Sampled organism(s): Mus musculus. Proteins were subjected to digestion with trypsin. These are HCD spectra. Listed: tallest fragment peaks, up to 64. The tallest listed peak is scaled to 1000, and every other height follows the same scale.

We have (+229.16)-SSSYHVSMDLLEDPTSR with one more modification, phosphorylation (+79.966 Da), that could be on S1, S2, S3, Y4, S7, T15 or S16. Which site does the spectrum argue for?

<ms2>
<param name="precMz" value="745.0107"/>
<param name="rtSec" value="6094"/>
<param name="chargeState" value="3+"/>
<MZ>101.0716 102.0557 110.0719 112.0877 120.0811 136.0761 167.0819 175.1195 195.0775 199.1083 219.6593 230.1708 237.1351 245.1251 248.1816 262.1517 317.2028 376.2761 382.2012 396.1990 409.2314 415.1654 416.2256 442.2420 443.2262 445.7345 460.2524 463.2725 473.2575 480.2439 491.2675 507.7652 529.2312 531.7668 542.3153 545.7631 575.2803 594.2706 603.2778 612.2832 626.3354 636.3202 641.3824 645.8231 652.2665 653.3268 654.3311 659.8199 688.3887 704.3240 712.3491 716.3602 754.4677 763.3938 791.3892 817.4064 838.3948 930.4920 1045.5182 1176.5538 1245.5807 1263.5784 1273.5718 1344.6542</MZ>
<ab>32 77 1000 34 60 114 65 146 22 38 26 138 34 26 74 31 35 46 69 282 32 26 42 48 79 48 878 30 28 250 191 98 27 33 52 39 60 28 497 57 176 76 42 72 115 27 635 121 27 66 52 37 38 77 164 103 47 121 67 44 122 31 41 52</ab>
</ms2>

Checked against b5(2+) at 396.1990, b4 at 654.3311 and b5 at 791.3892: S7 fits, no fit for Y4. It is S7, and not S3, that fits b5(2+) at 396.1990, b3 at 491.2675 and b4 at 654.3311. The evidence from b5(2+) at 396.1990, b3 at 491.2675 and b4 at 654.3311 fits S7 and not S2. The modification is placed on S7, which gives (+229.16)-SSSYHVS(+79.97)MDLLEDPTSR.

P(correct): 0.99
Ion assignments:
175.12 → y1
262.15 → y2
460.25 → y4
575.28 → y5
704.32 → y6
817.41 → y7
930.49 → y8
1045.52 → y9
1176.55 → y10
317.20 → b1
491.27 → b3
654.33 → b4
791.39 → b5
396.20 → b5(2+)
445.73 → b6(2+)
529.23 → b7(2+)
652.27 → b9(2+)
245.13 → y2-NH3
442.24 → y4-H2O
443.23 → y4-NH3
1245.58 → y11-H3PO4
1344.65 → y12-H3PO4
473.26 → b3-H2O
636.32 → b4-H2O
480.24 → b7-H3PO4(2+)
545.76 → b8-H3PO4(2+)
603.28 → b9-H3PO4(2+)
659.82 → b10-H3PO4(2+)
716.36 → b11-H3PO4(2+)
838.39 → b13-H3PO4(2+)
463.27 → a3
626.34 → a4
763.39 → a5
712.35 → p-H3PO4(3+)
199.11 → internal PT
237.14 → internal HV
102.06 → Imm-E
110.07 → Imm-H
112.09 → Imm-R-NH3
136.08 → Imm-Y
230.17 → intact tag